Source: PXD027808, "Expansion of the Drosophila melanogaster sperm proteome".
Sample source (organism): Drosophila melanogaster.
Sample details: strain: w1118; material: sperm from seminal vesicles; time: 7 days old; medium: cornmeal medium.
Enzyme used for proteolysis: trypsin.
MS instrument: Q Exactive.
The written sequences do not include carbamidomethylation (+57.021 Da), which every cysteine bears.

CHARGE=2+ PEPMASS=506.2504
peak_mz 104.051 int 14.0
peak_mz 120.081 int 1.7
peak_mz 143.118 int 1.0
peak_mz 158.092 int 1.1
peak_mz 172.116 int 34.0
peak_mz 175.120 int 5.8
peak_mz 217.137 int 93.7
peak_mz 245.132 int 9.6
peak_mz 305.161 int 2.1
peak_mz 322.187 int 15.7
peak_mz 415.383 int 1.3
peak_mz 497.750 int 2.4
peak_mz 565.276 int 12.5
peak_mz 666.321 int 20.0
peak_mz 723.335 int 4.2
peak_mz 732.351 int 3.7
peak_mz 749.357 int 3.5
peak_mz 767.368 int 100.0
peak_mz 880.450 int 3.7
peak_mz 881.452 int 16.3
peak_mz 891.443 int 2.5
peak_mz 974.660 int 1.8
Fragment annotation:
175.120 y1
322.187 y2
565.276 y4
666.321 y5
767.368 y6
880.450 y7
245.132 b2
158.092 y1-NH3
305.161 y2-NH3
749.357 y6-H2O
217.137 a2
104.051 imm. M
120.081 imm. F
Peptide matches:
#1 MITTNEFR (near certain, 99%)
Modifications: none; Molecular formula: C43H70N12O14S; Monoisotopic mass: 1010.4855 Da; Bonds covered: 6 of 7; From protein: Male fertility factor kl5 (kl-5, Q5LJN5); Order not shown by the fragments: N5-E6